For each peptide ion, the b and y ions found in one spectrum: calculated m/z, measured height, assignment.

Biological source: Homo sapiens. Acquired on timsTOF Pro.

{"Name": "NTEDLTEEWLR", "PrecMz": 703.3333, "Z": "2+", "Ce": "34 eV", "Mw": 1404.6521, "mzs": [1190.569, 1061.526, 946.499, 833.415, 732.367, 674.299, 603.325, 573.251, 474.282, 460.167, 288.203], "intensities": [26, 43, 87, 93, 43, 74, 54, 100, 55, 88, 82], "label": ["y9", "y8", "y7", "y6", "y5", "b6", "y4", "b5", "y3", "b4", "y2"]}

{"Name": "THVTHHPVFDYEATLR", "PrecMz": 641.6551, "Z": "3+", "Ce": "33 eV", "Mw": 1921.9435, "mzs": [1210.610, 1113.557, 1014.489, 911.455, 909.469, 867.421, 842.926, 752.394, 713.348, 674.338, 605.809, 589.330, 586.286, 576.289, 528.772, 460.288, 455.238, 405.704, 389.251, 338.182], "intensities": [52, 54, 100, 61, 75, 60, 82, 62, 100, 59, 65, 58, 84, 97, 74, 42, 13, 40, 22, 56], "label": ["y10", "y9", "y8", "y15^2", "b8", "y7", "y14^2", "y6", "b6", "y11^2", "y10^2", "y5", "b10^2", "b5", "b9^2", "y4", "b8^2", "b7^2", "y3", "b3"]}

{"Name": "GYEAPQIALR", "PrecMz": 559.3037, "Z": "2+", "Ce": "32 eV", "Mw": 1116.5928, "mzs": [897.515, 768.473, 759.367, 697.436, 646.283, 600.383, 472.324, 359.240, 350.135], "intensities": [100, 71, 68, 62, 54, 27, 34, 55, 60], "label": ["y8", "y7", "b7", "y6", "b6", "y5", "y4", "y3", "b3"]}

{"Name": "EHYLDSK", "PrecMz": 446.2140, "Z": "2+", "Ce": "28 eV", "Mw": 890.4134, "mzs": [658.283, 625.319, 462.256, 430.172, 349.172, 267.109], "intensities": [43, 90, 57, 100, 48, 69], "label": ["b5", "y5", "y4", "b3", "y3", "b2"]}